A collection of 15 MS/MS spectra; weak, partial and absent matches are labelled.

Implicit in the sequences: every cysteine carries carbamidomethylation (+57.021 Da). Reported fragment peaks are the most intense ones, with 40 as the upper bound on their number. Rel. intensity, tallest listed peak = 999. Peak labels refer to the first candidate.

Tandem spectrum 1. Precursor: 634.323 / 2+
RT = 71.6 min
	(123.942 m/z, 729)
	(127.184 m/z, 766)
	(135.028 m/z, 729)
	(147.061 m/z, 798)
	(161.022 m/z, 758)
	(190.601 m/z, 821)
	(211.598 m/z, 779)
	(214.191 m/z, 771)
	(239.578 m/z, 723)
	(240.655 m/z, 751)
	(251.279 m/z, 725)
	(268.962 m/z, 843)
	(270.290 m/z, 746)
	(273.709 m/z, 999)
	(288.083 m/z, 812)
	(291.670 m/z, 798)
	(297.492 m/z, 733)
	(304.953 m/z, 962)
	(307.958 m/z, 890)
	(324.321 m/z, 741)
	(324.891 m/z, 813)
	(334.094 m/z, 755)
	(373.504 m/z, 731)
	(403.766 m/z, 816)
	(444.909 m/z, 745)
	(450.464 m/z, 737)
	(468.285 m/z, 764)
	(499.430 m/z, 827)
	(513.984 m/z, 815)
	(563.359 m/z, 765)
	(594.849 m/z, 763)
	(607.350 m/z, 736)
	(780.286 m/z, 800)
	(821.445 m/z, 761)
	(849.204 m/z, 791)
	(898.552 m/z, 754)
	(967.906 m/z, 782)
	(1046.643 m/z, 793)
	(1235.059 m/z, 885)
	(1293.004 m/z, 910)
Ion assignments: -
Leading candidate: none found

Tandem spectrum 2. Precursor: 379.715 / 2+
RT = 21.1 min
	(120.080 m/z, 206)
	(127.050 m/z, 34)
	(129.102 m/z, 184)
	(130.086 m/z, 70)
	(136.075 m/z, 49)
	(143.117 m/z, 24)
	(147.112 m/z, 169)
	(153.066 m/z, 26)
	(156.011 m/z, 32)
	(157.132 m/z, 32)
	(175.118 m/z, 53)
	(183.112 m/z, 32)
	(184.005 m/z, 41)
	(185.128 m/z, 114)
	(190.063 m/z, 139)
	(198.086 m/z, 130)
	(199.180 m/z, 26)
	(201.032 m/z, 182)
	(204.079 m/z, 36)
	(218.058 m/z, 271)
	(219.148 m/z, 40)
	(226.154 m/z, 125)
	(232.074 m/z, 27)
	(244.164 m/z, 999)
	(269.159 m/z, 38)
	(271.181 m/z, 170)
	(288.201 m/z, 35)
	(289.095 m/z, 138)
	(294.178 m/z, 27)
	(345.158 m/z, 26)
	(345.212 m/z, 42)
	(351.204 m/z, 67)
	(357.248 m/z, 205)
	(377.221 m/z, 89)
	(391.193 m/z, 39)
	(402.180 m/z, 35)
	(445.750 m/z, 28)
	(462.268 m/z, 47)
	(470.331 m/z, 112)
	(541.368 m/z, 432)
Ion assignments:
mz,ion
147.112,y1
244.164,y2
357.248,y3
470.331,y4
541.368,y5
351.204,y6++
218.058,b2
289.095,b3
402.180,b4
129.102,y1-H2O
130.086,y1-NH3
226.154,y2-H2O
190.063,a2
157.132,int AI-CO
185.128,int AI
204.079,int CA-CO
232.074,int CA
345.158,int CAI
Leading candidate: GCAILPK
Estimated probability: 0.98
Protein: NADP-dependent oxidoreductase domain-containing protein (C07D8.6, P91020)

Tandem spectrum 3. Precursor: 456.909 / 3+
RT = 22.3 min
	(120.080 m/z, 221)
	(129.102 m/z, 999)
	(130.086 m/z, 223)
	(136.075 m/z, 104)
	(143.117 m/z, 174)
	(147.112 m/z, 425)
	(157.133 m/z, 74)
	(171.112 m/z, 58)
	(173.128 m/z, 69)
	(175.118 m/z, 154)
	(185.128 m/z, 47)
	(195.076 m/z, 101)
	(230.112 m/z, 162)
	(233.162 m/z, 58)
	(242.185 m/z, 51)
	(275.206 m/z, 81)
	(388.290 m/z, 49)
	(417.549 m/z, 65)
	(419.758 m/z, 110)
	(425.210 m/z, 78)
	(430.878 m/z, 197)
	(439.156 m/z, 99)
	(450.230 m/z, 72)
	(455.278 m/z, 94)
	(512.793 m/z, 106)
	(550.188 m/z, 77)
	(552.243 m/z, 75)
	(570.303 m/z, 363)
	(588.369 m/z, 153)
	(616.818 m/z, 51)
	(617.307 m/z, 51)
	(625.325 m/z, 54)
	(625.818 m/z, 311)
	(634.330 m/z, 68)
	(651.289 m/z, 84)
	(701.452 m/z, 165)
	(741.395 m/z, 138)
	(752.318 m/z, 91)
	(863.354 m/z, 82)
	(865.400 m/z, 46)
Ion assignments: -
Leading candidate: none found

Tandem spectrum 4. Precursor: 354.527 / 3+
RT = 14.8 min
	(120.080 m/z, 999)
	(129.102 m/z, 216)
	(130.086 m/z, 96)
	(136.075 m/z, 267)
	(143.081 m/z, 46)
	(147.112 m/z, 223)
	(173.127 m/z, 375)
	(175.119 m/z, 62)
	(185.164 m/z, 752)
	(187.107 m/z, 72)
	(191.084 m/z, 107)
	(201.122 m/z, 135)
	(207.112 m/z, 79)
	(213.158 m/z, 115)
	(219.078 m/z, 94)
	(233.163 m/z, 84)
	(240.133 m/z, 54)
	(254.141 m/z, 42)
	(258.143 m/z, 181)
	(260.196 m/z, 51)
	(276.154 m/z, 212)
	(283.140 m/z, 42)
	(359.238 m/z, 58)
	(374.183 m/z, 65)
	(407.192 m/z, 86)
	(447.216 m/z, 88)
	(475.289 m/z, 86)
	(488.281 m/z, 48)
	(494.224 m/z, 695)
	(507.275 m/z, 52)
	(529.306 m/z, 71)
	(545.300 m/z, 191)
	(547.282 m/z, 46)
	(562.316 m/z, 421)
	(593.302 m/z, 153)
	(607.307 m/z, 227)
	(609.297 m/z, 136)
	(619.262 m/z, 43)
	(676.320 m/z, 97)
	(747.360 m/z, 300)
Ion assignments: -
Leading candidate: no reliable match

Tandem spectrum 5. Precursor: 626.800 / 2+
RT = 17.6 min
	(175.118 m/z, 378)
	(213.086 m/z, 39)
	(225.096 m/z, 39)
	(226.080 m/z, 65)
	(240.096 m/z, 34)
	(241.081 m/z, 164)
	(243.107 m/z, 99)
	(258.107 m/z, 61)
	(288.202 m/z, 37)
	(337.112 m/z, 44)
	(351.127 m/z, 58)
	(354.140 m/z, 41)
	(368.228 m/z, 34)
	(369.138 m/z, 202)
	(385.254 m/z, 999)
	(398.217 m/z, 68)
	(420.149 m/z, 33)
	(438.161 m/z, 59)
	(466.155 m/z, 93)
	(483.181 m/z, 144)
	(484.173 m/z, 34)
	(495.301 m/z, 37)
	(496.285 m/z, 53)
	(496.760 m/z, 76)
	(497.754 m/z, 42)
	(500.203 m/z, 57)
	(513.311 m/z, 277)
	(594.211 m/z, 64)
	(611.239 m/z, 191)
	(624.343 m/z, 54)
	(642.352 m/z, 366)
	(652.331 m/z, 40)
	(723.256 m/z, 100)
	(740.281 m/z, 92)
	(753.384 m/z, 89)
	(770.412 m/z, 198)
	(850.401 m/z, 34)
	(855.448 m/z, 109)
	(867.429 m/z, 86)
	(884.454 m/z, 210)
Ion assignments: -
Leading candidate: unassigned

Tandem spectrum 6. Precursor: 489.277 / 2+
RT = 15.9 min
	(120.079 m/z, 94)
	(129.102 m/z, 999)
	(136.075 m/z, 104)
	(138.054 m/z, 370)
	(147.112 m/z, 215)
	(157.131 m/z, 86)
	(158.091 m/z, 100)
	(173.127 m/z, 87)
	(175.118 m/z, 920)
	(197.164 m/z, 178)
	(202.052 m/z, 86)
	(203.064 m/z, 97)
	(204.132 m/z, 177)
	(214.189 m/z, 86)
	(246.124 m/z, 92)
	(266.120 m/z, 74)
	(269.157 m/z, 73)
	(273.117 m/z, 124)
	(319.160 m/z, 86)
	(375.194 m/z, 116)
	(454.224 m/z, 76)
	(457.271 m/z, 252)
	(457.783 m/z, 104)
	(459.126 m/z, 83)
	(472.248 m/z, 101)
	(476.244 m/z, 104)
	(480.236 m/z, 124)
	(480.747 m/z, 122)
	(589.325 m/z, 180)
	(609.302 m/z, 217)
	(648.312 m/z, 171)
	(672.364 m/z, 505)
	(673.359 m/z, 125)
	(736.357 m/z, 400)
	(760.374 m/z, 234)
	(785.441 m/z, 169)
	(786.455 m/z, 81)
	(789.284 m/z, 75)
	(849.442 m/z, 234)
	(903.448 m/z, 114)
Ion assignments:
mz,ion
175.118,y1
375.194,y3
476.244,y4
589.325,y5
736.357,y6
849.442,y7
158.091,y1-NH3
672.364,y6-CH4SO
785.441,y7-CH4SO
214.189,a2
457.271,precursor-CH4SO++
Leading candidate: KIM(+15.99)LTAER
Estimated probability: 0.98
Protein: DNA-directed RNA polymerase II subunit RPB1 (ama-1, P16356)

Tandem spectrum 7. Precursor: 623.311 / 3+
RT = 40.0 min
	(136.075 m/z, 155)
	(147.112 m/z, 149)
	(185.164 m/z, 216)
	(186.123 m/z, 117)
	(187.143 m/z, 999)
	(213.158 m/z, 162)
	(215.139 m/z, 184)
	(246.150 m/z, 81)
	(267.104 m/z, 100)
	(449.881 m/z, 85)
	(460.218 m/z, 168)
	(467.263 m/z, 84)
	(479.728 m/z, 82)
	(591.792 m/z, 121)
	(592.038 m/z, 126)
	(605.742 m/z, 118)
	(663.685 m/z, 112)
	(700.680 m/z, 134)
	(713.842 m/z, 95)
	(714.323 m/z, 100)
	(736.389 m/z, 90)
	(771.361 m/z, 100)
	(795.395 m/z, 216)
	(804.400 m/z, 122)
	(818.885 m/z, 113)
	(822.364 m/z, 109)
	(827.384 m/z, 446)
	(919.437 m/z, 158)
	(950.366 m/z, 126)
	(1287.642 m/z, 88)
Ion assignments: -
Leading candidate: not identified

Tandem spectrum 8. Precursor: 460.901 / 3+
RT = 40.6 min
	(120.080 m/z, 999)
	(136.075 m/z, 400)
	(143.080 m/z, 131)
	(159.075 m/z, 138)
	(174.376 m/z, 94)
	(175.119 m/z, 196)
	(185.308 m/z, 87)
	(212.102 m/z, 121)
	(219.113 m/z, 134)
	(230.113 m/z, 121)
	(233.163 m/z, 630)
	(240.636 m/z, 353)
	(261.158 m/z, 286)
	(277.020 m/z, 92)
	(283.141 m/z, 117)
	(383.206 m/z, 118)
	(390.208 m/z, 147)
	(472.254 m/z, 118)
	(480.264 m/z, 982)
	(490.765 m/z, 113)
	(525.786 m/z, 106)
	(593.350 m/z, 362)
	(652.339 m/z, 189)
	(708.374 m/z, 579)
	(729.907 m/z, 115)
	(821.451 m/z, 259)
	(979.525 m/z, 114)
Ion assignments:
mz,ion
175.119,y1
480.264,y4
240.636,y4++
593.350,y5
390.208,y6++
230.113,b2
212.102,b2-H2O
120.080,immonium F
Leading candidate: TQSSTPWITFGR
Estimated probability: 0.75
Also possible: EPSSTPTSLFGTR with an M+1 precursor, 0.05; anything else, 0.20
More than one sequence is compatible with the scan.

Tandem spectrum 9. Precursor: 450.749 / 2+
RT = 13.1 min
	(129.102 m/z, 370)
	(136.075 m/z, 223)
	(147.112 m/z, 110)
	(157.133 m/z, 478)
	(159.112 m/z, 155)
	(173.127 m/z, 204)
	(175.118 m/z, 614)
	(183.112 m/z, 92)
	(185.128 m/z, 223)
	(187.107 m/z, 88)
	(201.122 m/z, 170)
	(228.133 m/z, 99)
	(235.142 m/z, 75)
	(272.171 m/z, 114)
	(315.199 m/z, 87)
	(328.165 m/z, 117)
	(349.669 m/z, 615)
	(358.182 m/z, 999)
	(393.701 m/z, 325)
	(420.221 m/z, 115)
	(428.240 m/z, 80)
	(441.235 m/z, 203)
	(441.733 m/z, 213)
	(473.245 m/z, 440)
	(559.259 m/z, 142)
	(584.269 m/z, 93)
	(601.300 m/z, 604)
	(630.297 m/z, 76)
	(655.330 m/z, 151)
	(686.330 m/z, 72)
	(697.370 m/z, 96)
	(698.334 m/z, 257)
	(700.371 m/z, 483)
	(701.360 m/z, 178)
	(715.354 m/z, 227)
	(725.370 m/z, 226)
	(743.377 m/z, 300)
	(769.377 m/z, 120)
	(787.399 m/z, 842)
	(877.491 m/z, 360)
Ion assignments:
mz,ion
175.118,y1
272.171,y2
473.245,y4
601.300,y5
700.371,y6
787.399,y7
201.122,b2
584.269,y5-NH3
183.112,b2-H2O
173.127,a2
Leading candidate: ISVQSNPR
Estimated probability: 0.98
Protein: Ubiquitin carboxyl-terminal hydrolase 36 (CELE_T22F3.2, H2L010)

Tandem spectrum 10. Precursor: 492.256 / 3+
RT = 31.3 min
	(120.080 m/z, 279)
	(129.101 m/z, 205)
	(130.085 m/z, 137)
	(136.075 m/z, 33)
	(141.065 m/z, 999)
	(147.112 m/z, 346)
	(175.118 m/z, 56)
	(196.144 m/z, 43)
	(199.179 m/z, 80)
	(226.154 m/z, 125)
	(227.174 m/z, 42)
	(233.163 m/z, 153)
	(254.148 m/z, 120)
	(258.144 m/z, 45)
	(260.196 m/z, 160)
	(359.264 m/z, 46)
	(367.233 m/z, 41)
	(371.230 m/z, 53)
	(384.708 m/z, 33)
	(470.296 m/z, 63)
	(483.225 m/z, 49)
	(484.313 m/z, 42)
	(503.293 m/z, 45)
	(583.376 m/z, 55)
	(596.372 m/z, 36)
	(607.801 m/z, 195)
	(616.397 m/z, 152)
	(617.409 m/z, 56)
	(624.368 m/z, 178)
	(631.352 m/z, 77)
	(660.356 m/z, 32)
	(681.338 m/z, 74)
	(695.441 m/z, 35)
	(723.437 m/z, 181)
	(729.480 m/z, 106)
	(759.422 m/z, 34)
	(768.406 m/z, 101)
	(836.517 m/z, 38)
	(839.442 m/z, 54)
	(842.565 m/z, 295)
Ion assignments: -
Leading candidate: none found

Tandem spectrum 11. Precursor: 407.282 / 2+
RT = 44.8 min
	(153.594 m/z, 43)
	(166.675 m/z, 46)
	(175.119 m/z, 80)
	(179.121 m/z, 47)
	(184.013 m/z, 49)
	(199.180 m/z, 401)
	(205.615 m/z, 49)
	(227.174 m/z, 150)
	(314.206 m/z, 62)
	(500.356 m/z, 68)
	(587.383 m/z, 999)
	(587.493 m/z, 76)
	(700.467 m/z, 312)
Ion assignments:
mz,ion
175.119,y1
500.356,y4
587.383,y5
700.467,y6
227.174,b2
314.206,b3
199.180,a2
Leading candidate: ILSLLVR
Estimated probability: 0.70
Also possible: LISIIVR, 0.10; anything else, 0.20
The I/L forms fit the peaks equally well.

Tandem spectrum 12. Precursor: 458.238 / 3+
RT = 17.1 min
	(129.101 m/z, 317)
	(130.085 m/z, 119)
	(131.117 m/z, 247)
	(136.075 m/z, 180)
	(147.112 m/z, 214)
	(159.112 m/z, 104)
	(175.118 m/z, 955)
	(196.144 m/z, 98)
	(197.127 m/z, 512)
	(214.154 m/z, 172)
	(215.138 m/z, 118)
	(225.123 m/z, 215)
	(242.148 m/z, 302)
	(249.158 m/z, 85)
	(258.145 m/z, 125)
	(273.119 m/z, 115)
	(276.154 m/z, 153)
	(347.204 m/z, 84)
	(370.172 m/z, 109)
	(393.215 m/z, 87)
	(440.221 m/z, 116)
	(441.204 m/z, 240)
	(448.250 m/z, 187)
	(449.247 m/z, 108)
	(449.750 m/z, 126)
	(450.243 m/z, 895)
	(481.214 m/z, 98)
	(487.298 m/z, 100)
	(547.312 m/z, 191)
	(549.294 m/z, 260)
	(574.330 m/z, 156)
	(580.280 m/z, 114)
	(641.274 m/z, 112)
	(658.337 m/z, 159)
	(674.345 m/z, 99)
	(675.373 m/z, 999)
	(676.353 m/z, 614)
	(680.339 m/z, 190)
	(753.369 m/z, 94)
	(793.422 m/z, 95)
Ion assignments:
mz,ion
175.118,y1
347.204,y3
448.250,y4
549.294,y5
680.339,y6
793.422,y7
481.214,b4
580.280,b5
Leading candidate: NQTHVIMTTTAR
Estimated probability: 0.95
Protein: DUF4210 domain-containing protein (B0001.3, Q17412)

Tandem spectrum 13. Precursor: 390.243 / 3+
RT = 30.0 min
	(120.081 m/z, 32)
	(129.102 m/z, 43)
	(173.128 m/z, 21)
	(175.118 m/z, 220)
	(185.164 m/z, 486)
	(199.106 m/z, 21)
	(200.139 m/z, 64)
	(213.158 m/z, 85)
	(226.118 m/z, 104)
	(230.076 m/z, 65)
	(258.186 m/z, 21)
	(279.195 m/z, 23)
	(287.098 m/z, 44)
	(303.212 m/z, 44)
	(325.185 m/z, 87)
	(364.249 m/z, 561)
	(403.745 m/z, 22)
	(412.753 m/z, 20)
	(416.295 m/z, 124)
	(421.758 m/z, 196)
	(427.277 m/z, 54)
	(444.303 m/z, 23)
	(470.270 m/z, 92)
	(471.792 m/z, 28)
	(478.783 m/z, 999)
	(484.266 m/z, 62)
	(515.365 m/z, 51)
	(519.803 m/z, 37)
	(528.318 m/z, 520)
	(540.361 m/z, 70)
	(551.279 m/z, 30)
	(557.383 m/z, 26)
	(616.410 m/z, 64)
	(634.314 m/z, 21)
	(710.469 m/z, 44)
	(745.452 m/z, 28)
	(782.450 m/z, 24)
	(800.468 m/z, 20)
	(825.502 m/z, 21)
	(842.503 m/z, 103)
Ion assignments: -
Leading candidate: no reliable match

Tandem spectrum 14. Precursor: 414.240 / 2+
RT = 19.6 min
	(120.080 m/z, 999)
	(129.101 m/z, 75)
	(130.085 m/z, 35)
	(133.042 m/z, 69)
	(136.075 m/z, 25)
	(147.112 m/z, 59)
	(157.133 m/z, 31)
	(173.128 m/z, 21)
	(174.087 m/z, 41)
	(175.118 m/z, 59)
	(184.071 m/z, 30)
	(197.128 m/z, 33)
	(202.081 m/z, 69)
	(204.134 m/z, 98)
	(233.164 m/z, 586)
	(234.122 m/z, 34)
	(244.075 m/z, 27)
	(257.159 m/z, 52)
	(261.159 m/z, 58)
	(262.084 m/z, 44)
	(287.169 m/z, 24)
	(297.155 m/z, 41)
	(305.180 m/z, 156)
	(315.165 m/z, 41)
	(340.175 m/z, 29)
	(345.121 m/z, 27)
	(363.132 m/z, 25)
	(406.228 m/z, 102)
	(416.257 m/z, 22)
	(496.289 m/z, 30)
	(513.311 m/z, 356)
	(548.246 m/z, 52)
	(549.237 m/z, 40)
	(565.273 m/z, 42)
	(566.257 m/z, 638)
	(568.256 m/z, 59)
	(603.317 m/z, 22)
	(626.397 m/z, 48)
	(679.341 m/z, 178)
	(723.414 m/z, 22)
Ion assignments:
mz,ion
175.118,y1
416.257,y3
513.311,y4
257.159,y4++
626.397,y5
202.081,b2
315.165,b3
496.289,y4-NH3
184.071,b2-H2O
297.155,b3-H2O
174.087,a2
287.169,a3
Leading candidate: NSIPLQR
Estimated probability: 0.65
Also possible: anything else, 0.35

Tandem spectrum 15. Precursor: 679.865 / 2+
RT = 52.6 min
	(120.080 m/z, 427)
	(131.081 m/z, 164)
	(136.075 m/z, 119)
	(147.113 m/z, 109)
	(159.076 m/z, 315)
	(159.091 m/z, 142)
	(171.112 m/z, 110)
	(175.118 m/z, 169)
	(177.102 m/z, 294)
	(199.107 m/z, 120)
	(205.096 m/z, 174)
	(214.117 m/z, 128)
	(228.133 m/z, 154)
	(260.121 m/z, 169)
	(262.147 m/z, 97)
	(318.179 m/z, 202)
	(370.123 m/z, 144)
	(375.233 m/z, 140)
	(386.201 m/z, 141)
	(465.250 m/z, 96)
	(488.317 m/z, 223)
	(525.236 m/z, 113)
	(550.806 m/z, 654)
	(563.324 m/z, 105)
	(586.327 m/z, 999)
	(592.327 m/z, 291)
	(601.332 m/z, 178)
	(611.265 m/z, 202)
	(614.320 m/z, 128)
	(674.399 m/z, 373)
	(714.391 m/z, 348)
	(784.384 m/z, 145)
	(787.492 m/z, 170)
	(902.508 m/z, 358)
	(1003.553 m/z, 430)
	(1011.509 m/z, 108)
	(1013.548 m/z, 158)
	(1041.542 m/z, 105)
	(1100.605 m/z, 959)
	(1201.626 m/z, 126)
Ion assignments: -
Leading candidate: not identified

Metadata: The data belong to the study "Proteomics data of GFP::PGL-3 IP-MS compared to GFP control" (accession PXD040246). Sample from Caenorhabditis elegans. Sample details: material: embryos; treatment: heat stress (26 °C); extract: GFP-Trap immunoprecipitation. Enzyme: trypsin. The instrument was Orbitrap Exploris 480, and the fragmentation method was HCD.